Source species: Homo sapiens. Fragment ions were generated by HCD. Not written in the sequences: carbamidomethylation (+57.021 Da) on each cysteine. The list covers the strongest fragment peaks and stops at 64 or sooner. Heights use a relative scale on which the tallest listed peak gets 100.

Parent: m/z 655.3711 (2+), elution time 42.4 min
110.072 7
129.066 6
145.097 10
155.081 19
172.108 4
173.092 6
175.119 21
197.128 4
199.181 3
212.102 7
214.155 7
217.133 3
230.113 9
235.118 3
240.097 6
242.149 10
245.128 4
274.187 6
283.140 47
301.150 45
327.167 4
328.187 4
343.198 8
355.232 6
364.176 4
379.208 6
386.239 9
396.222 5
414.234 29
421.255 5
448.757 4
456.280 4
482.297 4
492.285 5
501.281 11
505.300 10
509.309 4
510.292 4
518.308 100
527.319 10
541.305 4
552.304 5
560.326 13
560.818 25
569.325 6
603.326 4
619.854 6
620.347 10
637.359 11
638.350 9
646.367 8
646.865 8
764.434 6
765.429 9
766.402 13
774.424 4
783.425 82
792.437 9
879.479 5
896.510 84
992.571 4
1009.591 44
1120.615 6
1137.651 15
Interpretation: ATQLLQHPFVR
Reliability: firm
Also possible: n/a
PTMs: none; Precursor error: -2.0 ppm; Bond coverage: 10 of 10; Observed mass: 1308.728 Da; Residues whose order the peaks leave open: none
Identified fragments: 110.072 immonium H | 145.097 a2 | 155.081 b2-H2O | 173.092 b2 | 175.119 y1 | 212.102 int(TQ-H2O) | 214.155 int(QL-CO) | 217.133 int(PF-CO) | 230.113 int(TQ) | 235.118 int(HP) | 242.149 int(QL) | 245.128 int(PF) | 274.187 y2 | 283.140 b3-H2O | 301.150 b3 | 328.187 y5(2+) | 343.198 int(TQL) | 355.232 int(QLL) | 379.208 int(LQH) | 386.239 a4 | 396.222 b4-H2O | 414.234 b4 | 421.255 y3 | 448.757 y7(2+) | 456.280 int(TQLL) | 501.281 y4-NH3 | 505.300 y8(2+) | 509.309 b5-H2O | 510.292 b5-NH3 | 518.308 y4 | 527.319 b5 | 560.818 y9-NH3(2+) | 569.325 y9(2+) | 619.854 y10(2+) | 637.359 b6-H2O | 638.350 b6-NH3 | 646.367 prec-H2O(2+) | 646.865 prec-H2O(2+)+i | 766.402 y6-NH3 | 774.424 b7-H2O | 783.425 y6 | 792.437 b7 | 879.479 y7-NH3 | 896.510 y7 | 992.571 y8-NH3 | 1009.591 y8 | 1120.615 y9-NH3 | 1137.651 y9